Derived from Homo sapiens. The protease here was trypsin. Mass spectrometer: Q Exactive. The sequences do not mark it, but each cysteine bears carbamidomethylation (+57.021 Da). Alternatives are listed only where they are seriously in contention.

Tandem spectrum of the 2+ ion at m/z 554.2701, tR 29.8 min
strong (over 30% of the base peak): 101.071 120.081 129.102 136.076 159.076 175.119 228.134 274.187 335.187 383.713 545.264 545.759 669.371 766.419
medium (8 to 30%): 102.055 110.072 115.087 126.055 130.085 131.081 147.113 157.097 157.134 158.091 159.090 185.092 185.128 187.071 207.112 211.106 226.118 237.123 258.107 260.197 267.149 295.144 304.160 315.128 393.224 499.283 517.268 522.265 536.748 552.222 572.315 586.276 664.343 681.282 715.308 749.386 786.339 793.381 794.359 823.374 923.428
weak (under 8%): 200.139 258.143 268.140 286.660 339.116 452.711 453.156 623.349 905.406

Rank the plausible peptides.
#1 QRWDEAFR (confidence 99%)

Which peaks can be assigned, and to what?
a1 101.071; Imm-E 102.055; Imm-F 120.081; y1-NH3 158.091; Imm-W 159.090; y1 175.119; b2-NH3 268.140; y3 393.224; y4 522.265; precursor-H2O^2 545.264; precursor-NH3^2 545.759; b4 586.276; b5 715.308; b6 786.339; y6 823.374

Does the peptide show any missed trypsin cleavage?
1 left uncut: after R2.

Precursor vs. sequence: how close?
Error -0.1 ppm vs. calculated m/z 554.2701.

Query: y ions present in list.
y1, y3, y4 and y6.